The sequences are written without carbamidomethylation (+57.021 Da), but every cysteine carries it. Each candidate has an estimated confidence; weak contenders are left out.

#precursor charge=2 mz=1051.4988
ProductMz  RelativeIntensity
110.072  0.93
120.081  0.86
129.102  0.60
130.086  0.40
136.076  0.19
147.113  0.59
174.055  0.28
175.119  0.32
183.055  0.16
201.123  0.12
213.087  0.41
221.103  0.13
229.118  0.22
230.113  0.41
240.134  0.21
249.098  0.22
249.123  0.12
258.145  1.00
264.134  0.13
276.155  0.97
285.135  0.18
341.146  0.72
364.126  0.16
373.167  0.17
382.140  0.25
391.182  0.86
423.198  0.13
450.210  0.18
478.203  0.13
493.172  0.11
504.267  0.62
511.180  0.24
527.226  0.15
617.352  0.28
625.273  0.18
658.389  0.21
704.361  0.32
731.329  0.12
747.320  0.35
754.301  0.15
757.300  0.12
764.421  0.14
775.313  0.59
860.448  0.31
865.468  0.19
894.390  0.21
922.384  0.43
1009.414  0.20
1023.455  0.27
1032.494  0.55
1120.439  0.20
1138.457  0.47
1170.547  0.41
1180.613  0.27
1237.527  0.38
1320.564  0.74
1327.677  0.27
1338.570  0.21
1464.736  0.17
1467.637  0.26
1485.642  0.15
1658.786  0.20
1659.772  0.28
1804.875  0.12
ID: [Gln->pyro-Glu]-QWPDQHFSEVTFIIDEK - 99%
Chemical formula: C98H136N22O30 | Precursor error: +1.8 ppm | Share of listed intensity explained: 72% | Protein: Activator of 90 kDa heat shock protein ATPase homolog 1 (LOC118276243, A0A2H1WIS9) | Organism: Spodoptera frugiperda | Precursor neutral mass: 2100.983 Da | Residues whose order the peaks leave open: Q1-W2, P3-Q5
Annotation:
110.07	imm(H)
120.08	imm(F)
129.10	y1-18
130.09	y1-17
147.11	y1
201.12	VT internal
213.09	PD internal
229.12	EV internal
249.12	TF internal
258.15	y2-18
276.16	y2
285.14	HF internal
341.15	PDQ internal
373.17	y3-18
391.18	y3
478.20	PDQH internal
493.17	b4-17
504.27	y4
527.23	WPDQ internal
617.35	y5
625.27	PDQHF internal
747.32	a6
757.30	b6-18
764.42	y6
775.31	b6
865.47	y7
894.39	a7
922.38	b7
1009.41	b8
1120.44	b9-18
1138.46	b9
1180.61	y10
1237.53	b10
1320.56	b11-18
1327.68	y11
1338.57	b11
1464.74	y12
1467.64	b12-18
1485.64	b12
1804.88	y15

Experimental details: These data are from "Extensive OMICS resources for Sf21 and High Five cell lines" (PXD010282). Species in the dataset: Spodoptera frugiperda and Trichoplusia ni. Sample details: strain: Sf21; material: cells; extract: tryptic peptides, high pH reversed-phase prefractionated; method: MaxQuant Andromeda peak list, HCD FTMS. Protein digestion was performed with trypsin. Note that fragments of known charge are reported as if singly charged.